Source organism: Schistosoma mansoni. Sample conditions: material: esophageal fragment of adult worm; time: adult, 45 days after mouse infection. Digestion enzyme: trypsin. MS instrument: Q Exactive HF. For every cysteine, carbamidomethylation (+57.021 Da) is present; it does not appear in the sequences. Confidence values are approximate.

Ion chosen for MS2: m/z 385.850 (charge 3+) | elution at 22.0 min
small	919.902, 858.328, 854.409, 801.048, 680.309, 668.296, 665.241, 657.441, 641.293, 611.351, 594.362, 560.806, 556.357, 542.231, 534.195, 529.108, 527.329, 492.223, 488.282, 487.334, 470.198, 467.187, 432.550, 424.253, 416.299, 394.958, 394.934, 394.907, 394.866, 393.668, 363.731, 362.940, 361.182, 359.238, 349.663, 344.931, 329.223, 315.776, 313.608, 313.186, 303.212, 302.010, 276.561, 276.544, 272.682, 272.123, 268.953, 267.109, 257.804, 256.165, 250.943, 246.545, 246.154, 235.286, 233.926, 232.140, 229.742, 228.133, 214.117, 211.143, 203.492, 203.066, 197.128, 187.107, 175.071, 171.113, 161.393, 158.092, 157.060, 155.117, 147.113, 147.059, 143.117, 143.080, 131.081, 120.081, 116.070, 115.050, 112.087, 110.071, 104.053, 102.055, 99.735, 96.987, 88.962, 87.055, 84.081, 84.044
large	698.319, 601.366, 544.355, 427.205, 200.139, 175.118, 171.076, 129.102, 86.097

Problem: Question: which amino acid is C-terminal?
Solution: Arginine (R).

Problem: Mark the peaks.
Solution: y1 +R (175.118) | y3 +HD (427.205) | y4 +D (542.231) | y5 +V (641.293) | y6 +G (698.319) | y6++ (349.663) | y8 +GV (854.409) | b2 +SD (203.066) | y1-NH3 (158.092) | y6-H2O (680.309) | a2 (175.071) | GVG internal (214.117) | VGV internal (256.165) | DVG internal (272.123) | VGVG internal (313.186) | VDHD internal (467.187) | Imm-H (110.071) | Imm-R-NH3 (112.087)

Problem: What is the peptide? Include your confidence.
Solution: SDVGVGVDHDR - 99%

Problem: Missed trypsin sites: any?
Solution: None were missed.

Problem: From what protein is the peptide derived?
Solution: Sugar phosphate phosphatase (G4VC14), residues 465 to 475; number of other genes with the same peptide: 2.

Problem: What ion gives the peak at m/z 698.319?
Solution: m/z 698.319 is due to y6, that is, the last 6 residues (GVDHDR), charge 1+.

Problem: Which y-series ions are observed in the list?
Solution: y1, y3, y4, y5, y6 and y8.